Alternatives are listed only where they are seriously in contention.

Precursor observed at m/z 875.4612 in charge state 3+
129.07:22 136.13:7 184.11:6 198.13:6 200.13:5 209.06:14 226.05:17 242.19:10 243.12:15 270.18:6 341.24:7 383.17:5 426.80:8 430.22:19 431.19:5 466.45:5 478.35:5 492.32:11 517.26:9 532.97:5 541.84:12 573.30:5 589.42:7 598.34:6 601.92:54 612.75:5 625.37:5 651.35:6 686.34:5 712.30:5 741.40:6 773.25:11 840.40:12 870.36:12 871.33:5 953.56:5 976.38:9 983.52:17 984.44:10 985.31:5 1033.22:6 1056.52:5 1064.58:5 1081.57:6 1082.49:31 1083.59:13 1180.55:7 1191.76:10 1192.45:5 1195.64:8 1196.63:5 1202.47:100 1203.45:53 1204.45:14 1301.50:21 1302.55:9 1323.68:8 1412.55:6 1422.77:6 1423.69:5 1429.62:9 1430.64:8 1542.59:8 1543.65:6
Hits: no confident match
Observed mass: 2623.362 Da

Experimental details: The protein sample was treated with trypsin for digestion. MS2 spectra: HCD, acquired on Orbitrap Fusion. Fragment m/z values are accurate only to about 0.5.